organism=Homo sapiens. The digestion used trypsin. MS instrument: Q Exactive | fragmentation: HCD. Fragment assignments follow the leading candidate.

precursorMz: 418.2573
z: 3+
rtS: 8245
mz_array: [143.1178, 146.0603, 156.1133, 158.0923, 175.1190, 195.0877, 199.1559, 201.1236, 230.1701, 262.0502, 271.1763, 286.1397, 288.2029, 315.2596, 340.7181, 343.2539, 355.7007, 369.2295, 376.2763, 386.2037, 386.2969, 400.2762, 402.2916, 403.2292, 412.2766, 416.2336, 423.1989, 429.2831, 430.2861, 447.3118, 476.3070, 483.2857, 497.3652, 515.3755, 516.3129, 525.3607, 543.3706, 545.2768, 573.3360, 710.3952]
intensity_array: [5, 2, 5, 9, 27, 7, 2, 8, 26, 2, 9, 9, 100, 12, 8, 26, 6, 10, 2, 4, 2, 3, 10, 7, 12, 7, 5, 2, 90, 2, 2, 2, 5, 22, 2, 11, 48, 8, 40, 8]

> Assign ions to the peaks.
175.1190 [y1] | 288.2029 [y2] | 403.2292 [y3] | 516.3129 [y4] | 573.3360 [y5] | 710.3952 [y6] | 355.7007 [y6++] | 343.2539 [b1] | 430.2861 [b2] | 543.3706 [b3] | 340.7181 [b4++] | 369.2295 [b5++] | 483.2857 [b7++] | 158.0923 [y1-NH3] | 271.1763 [y2-NH3] | 386.2037 [y3-NH3] | 412.2766 [b2-H2O] | 525.3607 [b3-H2O] | 315.2596 [a1] | 402.2916 [a2] | 515.3755 [a3] | 195.0877 [int(HG)] | 201.1236 [int(SL)] | 286.1397 [int(GID)] | 423.1989 [int(HGID)] | 230.1701 [whole tag]

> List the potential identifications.
(+229.16)-ISLHGIDLR (very strong, 99%)

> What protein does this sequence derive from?
Telomerase protein component 1 (TEP1, Q99973), residues 934 to 942.